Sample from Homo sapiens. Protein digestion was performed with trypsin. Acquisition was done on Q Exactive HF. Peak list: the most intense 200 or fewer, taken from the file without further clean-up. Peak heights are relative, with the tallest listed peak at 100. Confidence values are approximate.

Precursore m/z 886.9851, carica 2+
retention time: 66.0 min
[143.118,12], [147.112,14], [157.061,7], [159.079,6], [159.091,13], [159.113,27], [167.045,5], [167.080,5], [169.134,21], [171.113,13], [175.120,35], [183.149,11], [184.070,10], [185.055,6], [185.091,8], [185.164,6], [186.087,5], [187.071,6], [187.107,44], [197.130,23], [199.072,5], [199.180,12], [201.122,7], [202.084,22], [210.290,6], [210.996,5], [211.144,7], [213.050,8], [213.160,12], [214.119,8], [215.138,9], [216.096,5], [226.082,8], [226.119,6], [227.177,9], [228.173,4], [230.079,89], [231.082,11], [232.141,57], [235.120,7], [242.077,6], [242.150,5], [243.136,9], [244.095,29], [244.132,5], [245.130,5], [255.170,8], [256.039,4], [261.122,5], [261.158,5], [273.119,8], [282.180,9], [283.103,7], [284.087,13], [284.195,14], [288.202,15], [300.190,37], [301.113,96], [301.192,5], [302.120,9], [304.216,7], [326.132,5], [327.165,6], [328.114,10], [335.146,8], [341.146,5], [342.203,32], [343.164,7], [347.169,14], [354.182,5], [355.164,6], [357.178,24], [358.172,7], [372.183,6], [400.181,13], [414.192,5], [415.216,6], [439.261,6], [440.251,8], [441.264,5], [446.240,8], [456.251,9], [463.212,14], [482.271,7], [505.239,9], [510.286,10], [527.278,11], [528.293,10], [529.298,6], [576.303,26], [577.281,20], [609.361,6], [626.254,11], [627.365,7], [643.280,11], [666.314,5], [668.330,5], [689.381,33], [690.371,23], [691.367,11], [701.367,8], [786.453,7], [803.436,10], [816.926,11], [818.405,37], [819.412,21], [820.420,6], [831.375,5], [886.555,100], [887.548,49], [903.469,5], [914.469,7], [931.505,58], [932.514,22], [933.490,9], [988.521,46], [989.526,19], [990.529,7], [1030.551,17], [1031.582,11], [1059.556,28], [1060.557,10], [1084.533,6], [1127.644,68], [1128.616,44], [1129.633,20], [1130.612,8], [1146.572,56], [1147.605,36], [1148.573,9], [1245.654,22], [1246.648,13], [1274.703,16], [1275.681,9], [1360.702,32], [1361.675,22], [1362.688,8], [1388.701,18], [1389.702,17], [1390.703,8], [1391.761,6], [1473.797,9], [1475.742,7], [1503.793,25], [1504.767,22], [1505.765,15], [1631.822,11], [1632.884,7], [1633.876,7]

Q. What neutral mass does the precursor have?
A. In daltons, 1771.956, from (m/z − 1.00728) × 2.

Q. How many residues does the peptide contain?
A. Length: 17 residues.

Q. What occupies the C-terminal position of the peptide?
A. Arginine (R)

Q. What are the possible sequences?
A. SVLLDVSAGQLLMVDGR (0.99)

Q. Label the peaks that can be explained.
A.
m/z 159.113: a_2
m/z 175.120: y_1
m/z 187.107: b_2
m/z 216.096: int SAG
m/z 232.141: y_2
m/z 282.180: b_3-H2O
m/z 300.190: b_3
m/z 301.192: b_3 M+1
m/z 342.203: int LLD
m/z 347.169: y_3
m/z 415.216: int LDVS
m/z 446.240: y_4
m/z 510.286: b_5-H2O
m/z 528.293: b_5
m/z 529.298: b_5 M+1
m/z 577.281: y_5
m/z 609.361: b_6-H2O
m/z 627.365: b_6
m/z 690.371: y_6
m/z 803.436: y_7
m/z 914.469: y_8-NH3
m/z 931.505: y_8
m/z 932.514: y_8 M+1
m/z 988.521: y_9
m/z 989.526: y_9 M+1
m/z 990.529: y_9 M+2
m/z 1059.556: y_10
m/z 1060.557: y_10 M+1
m/z 1146.572: y_11
m/z 1245.654: y_12
m/z 1246.648: y_12 M+1
m/z 1360.702: y_13
m/z 1473.797: y_14

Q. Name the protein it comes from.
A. Putative phospholipase B-like 2 (PLBD2, Q8NHP8), residues 63 to 79.

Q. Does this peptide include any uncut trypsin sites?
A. No.